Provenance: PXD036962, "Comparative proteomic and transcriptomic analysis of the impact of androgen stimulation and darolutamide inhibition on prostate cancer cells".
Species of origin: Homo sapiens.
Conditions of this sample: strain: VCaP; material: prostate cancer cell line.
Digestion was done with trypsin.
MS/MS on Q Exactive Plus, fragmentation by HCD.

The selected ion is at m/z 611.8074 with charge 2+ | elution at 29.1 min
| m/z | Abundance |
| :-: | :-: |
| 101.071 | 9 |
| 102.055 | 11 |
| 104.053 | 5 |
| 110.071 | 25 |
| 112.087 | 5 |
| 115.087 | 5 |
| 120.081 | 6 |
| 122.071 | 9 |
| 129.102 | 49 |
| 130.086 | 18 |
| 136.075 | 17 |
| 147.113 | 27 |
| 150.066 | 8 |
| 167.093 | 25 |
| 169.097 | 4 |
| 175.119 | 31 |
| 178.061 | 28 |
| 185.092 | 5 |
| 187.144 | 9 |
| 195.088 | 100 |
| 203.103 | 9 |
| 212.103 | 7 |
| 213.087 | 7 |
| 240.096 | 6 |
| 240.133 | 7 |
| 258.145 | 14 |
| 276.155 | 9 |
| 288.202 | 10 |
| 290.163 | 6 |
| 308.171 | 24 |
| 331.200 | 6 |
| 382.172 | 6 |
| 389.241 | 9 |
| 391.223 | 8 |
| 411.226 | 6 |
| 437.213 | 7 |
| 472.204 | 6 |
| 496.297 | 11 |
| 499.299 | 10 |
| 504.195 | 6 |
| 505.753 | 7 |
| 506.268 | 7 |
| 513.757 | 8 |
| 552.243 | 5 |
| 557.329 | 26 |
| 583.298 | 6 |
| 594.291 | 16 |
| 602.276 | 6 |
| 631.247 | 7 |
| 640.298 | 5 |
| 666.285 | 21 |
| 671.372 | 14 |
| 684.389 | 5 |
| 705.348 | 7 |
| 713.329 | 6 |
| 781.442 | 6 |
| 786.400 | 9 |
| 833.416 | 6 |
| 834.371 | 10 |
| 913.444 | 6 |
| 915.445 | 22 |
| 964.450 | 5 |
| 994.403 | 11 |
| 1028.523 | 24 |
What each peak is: 147.113 (y1+ +K) | 276.155 (y2+ +E) | 583.298 (y10++) | 833.416 (b8+) | 129.102 (y1-H2O+) | 130.086 (y1-NH3+) | 258.145 (y2-H2O+) | 602.276 (y5-CH4SO+) | 240.133 (b3-NH3+) | 101.071 (a2+) | 102.055 (immonium E) | 104.053 (immonium M)
Potential peptides:
1. GAKKTAEM(+15.99)NEK | 0.99
PTMs: oxidation on M8; Formula: C49H87N15O19S; Explained intensity: 21%; Bond coverage: 4 of 10; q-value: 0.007; Source protein: SWI/SNF-related matrix-associated actin-dependent regulator of chromatin subfamily A member 5 (SMARCA5, O60264); Position in protein: 681-691; Protein's organism: Homo sapiens; Order taken from the database: A2-M8